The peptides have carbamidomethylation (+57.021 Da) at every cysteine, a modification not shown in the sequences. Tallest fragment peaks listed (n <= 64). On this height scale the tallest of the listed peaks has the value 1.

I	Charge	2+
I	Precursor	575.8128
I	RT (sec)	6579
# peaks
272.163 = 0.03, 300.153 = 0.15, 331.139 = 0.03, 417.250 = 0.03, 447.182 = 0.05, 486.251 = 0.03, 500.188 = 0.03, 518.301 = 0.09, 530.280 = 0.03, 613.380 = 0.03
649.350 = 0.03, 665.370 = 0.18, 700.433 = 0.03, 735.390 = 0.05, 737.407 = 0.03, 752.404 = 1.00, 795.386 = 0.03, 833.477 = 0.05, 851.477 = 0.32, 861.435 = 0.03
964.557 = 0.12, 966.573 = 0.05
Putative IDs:
1) ADLVSFTELR [99%]
PTMs: none
Chemical formula: C51H83N13O17
Share of listed intensity explained: 85%
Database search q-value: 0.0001
Stretches of unproven order: A1-D2, E8-R10
Annotation: a3 = 272.163, b3 = 300.153, y3 = 417.250, b5 = 486.251, y4 = 518.301, y5 = 665.370, y6-NH3 = 735.390, y6 = 752.404, y7-H2O = 833.477, y7 = 851.477, y8 = 964.557

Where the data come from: The analysed material came from Xenopus laevis. Sample conditions: material: chromatin immunoprecipitate from sperm nuclei replicated in egg extract; extract: formaldehyde cross-linked chromatin immunoprecipitation, in-gel tryptic digest. Protease used: trypsin. The instrument in this experiment was TripleTOF 4600.